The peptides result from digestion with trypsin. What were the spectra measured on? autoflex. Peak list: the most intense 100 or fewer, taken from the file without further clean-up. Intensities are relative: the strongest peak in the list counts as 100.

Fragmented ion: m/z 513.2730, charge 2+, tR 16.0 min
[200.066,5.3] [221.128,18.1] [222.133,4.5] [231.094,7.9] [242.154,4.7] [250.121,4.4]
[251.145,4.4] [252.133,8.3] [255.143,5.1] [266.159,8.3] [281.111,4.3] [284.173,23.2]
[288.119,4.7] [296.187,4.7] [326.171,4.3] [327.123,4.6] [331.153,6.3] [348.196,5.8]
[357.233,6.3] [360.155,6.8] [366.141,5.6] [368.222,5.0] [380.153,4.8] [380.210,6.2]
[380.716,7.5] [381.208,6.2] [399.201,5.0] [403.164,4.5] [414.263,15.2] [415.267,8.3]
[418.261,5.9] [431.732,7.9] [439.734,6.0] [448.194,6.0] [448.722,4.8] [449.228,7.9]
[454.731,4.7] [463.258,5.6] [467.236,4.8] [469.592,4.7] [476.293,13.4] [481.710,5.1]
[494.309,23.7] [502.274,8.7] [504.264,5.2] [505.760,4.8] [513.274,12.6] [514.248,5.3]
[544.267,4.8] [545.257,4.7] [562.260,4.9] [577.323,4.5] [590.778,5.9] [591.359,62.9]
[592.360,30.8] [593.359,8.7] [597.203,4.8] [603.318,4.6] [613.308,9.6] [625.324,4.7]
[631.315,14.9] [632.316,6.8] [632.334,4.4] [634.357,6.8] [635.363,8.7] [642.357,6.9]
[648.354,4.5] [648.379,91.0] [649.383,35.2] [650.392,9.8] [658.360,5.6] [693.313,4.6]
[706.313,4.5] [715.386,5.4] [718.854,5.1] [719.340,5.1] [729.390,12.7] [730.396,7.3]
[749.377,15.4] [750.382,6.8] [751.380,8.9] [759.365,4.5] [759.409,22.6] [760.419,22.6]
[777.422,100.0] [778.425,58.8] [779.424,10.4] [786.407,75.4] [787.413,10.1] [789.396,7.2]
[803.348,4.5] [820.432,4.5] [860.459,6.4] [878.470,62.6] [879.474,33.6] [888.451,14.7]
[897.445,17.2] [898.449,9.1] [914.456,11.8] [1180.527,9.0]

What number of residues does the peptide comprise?
A total of 9 residues.

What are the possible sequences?
FTEGPPLHK
Chance of being right: 99%
Also possible: -

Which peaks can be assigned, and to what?
284.173 = y2, 494.309 = y4, 591.359 = y5, 296.187 = y5++, 648.379 = y6, 777.422 = y7, 878.470 = y8, 439.734 = y8++, 266.159 = y2-H2O, 476.293 = y4-H2O, 759.409 = y7-H2O, 380.210 = y7-H2O++, 860.459 = y8-H2O, 360.155 = b3-H2O, 221.128 = a2, 504.264 = prec-H2O++, 513.274 = prec++, 252.133 = internal GPP, 288.119 = internal TEG, 222.133 = a2 isotope, 592.360 = y5 isotope, 593.359 = y5 2nd isotope, 649.383 = y6 isotope, 650.392 = y6 2nd isotope, 778.425 = y7 isotope, 779.424 = y7 2nd isotope, 879.474 = y8 isotope

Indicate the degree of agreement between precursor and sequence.
The error is -2.7 ppm relative to the theoretical m/z of 513.2744.

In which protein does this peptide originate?
Matrix metalloproteinase-9 (MMP9, P14780), residues 425 to 433.